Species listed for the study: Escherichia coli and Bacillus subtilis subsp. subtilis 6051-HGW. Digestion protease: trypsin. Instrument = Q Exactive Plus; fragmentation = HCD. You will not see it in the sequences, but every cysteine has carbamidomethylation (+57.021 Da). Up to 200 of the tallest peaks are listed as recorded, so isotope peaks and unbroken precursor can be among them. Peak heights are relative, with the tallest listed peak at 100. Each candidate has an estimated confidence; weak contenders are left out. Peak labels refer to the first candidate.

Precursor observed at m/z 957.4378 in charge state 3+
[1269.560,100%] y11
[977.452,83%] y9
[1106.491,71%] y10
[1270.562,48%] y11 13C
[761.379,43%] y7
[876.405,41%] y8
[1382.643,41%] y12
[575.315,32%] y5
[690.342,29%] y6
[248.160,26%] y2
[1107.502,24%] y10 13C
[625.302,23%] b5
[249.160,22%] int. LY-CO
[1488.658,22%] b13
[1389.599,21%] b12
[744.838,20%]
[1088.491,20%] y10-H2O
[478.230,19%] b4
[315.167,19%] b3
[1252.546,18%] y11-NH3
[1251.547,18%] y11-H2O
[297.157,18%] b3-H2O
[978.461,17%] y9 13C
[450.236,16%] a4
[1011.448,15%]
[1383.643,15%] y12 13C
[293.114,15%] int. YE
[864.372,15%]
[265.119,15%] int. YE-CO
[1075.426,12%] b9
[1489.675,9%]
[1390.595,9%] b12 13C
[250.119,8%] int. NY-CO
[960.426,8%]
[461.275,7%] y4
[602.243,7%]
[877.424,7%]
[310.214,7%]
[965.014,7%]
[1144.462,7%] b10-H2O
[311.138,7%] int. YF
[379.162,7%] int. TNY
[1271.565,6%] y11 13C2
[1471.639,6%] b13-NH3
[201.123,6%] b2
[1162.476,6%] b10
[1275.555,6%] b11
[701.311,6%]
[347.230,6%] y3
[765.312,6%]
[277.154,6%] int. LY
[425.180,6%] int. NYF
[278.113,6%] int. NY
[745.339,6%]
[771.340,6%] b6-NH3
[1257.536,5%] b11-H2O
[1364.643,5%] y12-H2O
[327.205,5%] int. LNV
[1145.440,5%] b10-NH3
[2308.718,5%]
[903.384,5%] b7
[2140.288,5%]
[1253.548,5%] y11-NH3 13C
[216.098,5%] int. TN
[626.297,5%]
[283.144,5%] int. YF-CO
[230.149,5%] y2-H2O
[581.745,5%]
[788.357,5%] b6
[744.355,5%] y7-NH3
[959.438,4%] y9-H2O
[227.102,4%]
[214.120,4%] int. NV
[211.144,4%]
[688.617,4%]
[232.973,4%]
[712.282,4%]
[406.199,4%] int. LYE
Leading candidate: VTNYFYDGDSLNVLYETDADNNVTK (0.99)
Monoisotopic mass: 2869.2930 Da | Intensity explained: 87% | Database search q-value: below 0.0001 | Organism: Bacillus subtilis | Neutral mass: 2869.292 Da